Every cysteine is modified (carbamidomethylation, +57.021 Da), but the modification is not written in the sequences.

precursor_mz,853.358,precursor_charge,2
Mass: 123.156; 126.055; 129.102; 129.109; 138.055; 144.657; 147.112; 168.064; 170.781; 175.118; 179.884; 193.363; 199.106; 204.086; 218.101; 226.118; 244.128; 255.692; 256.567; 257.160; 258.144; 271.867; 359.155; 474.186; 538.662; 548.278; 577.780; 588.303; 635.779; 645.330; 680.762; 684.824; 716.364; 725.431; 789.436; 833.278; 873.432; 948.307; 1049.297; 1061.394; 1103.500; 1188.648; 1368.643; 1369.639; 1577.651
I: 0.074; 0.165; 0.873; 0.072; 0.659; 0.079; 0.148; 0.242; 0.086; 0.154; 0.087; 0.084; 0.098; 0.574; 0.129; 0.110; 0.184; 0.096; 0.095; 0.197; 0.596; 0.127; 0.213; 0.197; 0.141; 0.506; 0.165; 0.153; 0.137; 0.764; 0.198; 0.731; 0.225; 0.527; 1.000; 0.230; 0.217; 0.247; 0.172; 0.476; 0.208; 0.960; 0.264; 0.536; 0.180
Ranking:
  KDDDEDDDIGGNAAQK (99%)
Mods: none | Chemical formula: C66H104N20O33 | Theoretical neutral mass: 1704.7075 Da | Intensity explained: 37% | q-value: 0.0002 | Neutral mass: 1704.701 Da | Residues the ladder does not order: K1-D2, G11-A13, A14-Q15
Peak assignments: 147.112 (y1); 588.303 (y6); 645.330 (y7); 873.432 (y9); 1103.500 (y11); 244.128 (b2); 359.155 (b3); 474.186 (b4); 833.278 (b7); 948.307 (b8); 1061.394 (b9); 680.762 (b13++); 129.102 (y1-H2O); 257.160 (y2-H2O); 258.144 (y2-NH3); 226.118 (b2-H2O)

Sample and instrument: The biological source of the sample is Mytilus edulis. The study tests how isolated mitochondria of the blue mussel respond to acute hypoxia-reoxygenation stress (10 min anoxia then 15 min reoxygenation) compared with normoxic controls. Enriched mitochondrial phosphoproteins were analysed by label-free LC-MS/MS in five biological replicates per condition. Sample details: material: digestive gland mitochondria; extract: phosphoprotein enrichment; treatment: hypoxia-reoxygenation (10 min anoxia, 15 min reoxygenation). The digesting enzyme was trypsin. The experiment used Q Exactive as its mass spectrometer.